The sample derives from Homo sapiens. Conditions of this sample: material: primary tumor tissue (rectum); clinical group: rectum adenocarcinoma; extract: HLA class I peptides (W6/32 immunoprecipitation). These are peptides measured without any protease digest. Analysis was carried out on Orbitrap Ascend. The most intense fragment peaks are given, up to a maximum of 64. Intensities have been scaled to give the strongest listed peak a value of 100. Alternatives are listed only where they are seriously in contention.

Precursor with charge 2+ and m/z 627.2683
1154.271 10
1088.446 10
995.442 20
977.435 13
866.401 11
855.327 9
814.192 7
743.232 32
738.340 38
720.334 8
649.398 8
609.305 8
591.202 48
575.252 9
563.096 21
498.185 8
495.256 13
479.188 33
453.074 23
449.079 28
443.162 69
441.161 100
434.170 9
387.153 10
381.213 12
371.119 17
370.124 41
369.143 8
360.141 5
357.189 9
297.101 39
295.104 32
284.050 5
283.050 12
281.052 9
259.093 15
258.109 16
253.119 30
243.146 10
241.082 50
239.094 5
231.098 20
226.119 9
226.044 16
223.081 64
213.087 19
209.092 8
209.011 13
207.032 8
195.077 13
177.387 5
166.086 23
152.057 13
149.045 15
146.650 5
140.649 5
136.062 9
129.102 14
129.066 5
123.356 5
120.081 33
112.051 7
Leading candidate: EEEQENNKSF
Assignment confidence: secure, 99%
Modified residues: none | Molecular formula: C51H76N14O23 | Calculated mass: 1252.5208 Da | Precursor mass error: +1.0 ppm | Explained intensity: 33% | Cleavages seen: 8 of 9 | Protein: Histone-lysine N-methyltransferase ASH1L (ASH1L, Q9NR48) | Order taken from the database: none
Ions assigned:
ion	m/z
y1	166.086
y2	253.119
y3	381.213
y4	495.256
y5	609.305
y6	738.340
y7	866.401
y8	995.442
b2	259.093
b9	1088.446
y6-H2O	720.334
y8-H2O	977.435
b2-H2O	241.082
b3-H2O	370.124
b4-H2O	498.185
a2	231.098
a3	360.141
int NNK	357.189
int EEQ-H2O	369.143
int EEQ	387.153
imm F	120.081